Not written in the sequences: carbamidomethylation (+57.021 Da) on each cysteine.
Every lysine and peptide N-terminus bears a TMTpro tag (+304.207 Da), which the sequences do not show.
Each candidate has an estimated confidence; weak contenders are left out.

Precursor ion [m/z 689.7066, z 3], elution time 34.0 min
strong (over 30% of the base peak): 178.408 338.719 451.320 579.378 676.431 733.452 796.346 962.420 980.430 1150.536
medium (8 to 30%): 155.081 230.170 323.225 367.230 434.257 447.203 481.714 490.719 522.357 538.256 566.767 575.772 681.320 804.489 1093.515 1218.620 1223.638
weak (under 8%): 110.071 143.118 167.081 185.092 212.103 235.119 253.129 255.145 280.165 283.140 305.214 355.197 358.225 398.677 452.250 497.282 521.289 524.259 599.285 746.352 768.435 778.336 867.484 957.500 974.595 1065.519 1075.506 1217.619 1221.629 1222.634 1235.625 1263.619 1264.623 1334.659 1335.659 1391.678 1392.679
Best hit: ESCDPSLGLAGPGAK
Confidence: secure
Modifications: only the fixed ones
Chemical formula: C76[13C]14H149N19[15N]4O29S
Calculated monoisotopic mass: 2066.0963 Da
Share of listed intensity explained: 71%
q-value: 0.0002
Measured neutral mass: 2066.098 Da
Residues the ladder does not order: P5-S6
Annotation: 796.346: b4 | 676.431: y4 | 733.452: y5 | 451.320: y1 | 579.378: y3 | 338.719: y4++ | 962.420: b6-H2O | 1150.536: b8 | 980.430: b6 | 522.357: y2 | 804.489: y6 | 434.257: b1 | 1093.515: b7 | 681.320: b3 | 155.081: internal GP | 367.230: y5++ | 167.081: internal PS-H2O | 1264.623: b9 M+1 | 1335.659: b10 M+1 | 1263.619: b9 | 305.214: intact tag | 1334.659: b10 | 1392.679: b11 M+1 | 185.092: internal PS | 521.289: b2 | 1391.678: b11 | 355.197: internal PSLG | 212.103: internal GPG | 283.140: internal AGPG | 1065.519: a7 | 974.595: y8 | 778.336: b4-H2O | 1075.506: b7-H2O | 1235.625: a9

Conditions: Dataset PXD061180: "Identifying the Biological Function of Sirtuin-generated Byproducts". Species of origin: Homo sapiens. Sample details: strain: HCT116; material: cell lysate; extract: soluble fraction after 48-58 °C heat gradient; multiplexed treatments: water control, O-acetyl-ADP-ribose, ADP-ribose, nicotinamide, NAD, AMP (1 mM each). For digestion, trypsin was used. Measured on Orbitrap Fusion Lumos (HCD).